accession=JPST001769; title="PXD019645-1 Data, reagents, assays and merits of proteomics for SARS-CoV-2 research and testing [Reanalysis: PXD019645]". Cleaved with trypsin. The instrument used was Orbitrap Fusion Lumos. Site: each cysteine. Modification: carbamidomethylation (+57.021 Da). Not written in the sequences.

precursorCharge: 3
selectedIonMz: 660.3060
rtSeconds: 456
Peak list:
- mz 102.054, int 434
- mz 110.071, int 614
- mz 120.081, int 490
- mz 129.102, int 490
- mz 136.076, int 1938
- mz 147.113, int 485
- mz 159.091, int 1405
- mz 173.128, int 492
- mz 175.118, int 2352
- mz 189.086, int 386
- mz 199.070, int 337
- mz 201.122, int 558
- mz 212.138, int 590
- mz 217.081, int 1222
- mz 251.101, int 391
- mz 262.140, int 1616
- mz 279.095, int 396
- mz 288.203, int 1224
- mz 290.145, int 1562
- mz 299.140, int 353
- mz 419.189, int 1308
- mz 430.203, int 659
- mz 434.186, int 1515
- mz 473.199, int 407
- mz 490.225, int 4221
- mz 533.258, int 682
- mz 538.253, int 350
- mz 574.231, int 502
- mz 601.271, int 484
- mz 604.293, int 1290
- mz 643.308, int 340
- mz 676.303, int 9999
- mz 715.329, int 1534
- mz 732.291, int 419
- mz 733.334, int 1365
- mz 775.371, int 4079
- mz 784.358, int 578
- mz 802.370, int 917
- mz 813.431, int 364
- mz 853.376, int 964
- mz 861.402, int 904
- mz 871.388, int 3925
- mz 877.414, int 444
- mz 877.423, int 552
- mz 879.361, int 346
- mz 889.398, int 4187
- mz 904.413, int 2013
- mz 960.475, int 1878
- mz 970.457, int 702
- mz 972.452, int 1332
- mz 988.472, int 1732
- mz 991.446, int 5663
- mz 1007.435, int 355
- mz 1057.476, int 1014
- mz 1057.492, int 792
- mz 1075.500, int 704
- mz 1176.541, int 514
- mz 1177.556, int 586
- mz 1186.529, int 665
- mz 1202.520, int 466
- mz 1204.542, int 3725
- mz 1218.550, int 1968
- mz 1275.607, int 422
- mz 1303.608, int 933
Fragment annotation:
  175.118 y1+
  290.145 y2+
  419.189 y3+
  490.225 y4+
  676.303 y5+
  775.371 y6+
  904.413 y7+
  991.446 y8+
  1177.556 y10+
  430.203 b4+
  715.329 b7+
  802.370 b8+
  889.398 b9+
  988.472 b10+
  1075.500 b11+
  538.253 b11++
  1204.542 b12+
  1303.608 b13+
  473.199 y4-NH3+
  784.358 b8-H2O+
  871.388 b9-H2O+
  970.457 b10-H2O+
  1057.492 b11-H2O+
  1186.529 b12-H2O+
  643.308 b13-H2O++
  861.402 a9+
  960.475 a10+
  1176.541 a12+
  1275.607 a13+
  189.086 internal ST
  199.070 internal SE-H2O
  217.081 internal SE
  102.054 immonium E
  159.091 immonium W
Best candidate: GSERPSTSSVSEVWAEDR
Estimated probability: 99%
PTMs: none; Chemical formula: C81H127N25O33; Precursor mass error: -3.4 ppm; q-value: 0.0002; Stretches of unproven order: G1-R4, P5-T7